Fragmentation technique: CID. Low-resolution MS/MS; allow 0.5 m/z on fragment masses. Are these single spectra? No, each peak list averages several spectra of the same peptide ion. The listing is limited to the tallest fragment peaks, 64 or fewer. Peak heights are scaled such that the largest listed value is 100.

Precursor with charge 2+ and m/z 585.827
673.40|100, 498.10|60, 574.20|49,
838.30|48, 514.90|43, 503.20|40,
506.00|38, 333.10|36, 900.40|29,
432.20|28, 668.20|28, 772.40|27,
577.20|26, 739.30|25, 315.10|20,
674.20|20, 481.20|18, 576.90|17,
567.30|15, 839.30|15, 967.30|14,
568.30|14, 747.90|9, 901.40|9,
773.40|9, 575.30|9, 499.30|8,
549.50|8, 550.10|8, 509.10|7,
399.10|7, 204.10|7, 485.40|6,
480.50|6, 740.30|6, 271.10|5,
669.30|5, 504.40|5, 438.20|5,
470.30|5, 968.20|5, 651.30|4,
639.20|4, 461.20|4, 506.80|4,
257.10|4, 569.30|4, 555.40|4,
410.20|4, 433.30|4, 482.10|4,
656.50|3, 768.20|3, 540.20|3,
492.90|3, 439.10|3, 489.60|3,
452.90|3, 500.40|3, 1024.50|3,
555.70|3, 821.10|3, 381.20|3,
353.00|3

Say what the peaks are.
y2 +GK 204.10
y3 +E 333.10
y4 +V 432.20
y5 +A 503.20
y6 +A 574.20
y7 +V 673.40
y8 +V 772.40
y9 +Q 900.40
y10(2+) +Q 514.90
b3 +AAQ 271.10
b4 +Q 399.10
b5 +V 498.10
b7 +VA 668.20
b8 +A 739.30
b9 +V 838.30
b10 +E 967.30
b11 +G 1024.50
y3-H2O 315.10
b4-H2O 381.20
b5-NH3 481.20
b7-NH3 651.30
a5 470.30
precursor-H2O(2+) 576.90
y4 isotope 433.30
b5-NH3 isotope 482.10
b5 isotope 499.30
y5 isotope 504.40
y6 isotope 575.30
b7 isotope 669.30
b8 isotope 740.30
y8 isotope 773.40
b9 isotope 839.30
y9 isotope 901.40
b10 isotope 968.20

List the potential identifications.
#1 AAQQVVAAVEGK - 0.99

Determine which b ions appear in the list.
b3, b4, b5, b7, b8, b9, b10 and b11.

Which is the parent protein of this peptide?
Succinate--CoA ligase [ADP-forming] subunit beta (sucC, P0A836), residues 377 to 388.